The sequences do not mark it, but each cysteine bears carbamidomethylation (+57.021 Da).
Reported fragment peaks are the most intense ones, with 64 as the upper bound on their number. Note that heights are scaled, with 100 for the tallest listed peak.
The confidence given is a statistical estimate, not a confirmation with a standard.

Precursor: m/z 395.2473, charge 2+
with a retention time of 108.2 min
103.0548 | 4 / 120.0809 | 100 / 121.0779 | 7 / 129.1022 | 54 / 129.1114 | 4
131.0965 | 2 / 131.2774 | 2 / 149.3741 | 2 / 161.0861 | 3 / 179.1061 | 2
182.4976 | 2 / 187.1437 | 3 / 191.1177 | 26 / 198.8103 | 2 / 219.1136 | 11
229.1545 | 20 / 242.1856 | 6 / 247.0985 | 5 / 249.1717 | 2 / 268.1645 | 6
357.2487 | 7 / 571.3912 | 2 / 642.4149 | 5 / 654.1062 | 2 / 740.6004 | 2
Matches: {"FATLKPL": "high"}
Bond coverage: 4 of 6
Protein match: 20 kDa chaperonin, chloroplastic (LOC112272813, A0A2K1IX56)
Location: 60-66
Taxon: Physcomitrium patens
Observed mass: 788.480 Da
Specificity: one end was not made by the enzyme
Annotated peaks:
103.0548 | 4 [?] / 120.0809 | 100 [imm(F)] / 121.0779 | 7 [?] / 129.1022 | 54 [?] / 129.1114 | 4 [?]
131.0965 | 2 [?] / 131.2774 | 2 [?] / 149.3741 | 2 [?] / 161.0861 | 3 [?] / 179.1061 | 2 [?]
182.4976 | 2 [?] / 187.1437 | 3 [?] / 191.1177 | 26 [a2] / 198.8103 | 2 [?] / 219.1136 | 11 [b2]
229.1545 | 20 [y2] / 242.1856 | 6 [int. LK] / 247.0985 | 5 [?] / 249.1717 | 2 [?] / 268.1645 | 6 [?]
357.2487 | 7 [y3] / 571.3912 | 2 [y5] / 642.4149 | 5 [y6] / 654.1062 | 2 [?] / 740.6004 | 2 [?]

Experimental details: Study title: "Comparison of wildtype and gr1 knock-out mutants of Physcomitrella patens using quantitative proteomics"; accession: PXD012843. Biological source: Physcomitrium patens. Recorded for this sample: material: protonema; treatment: low light; mixed genotypes: wild type background (plastid roGFP2 sensor line) and gr1 knockout. Digestion of the proteins employed trypsin. MS2 spectra: HCD, acquired on Q Exactive.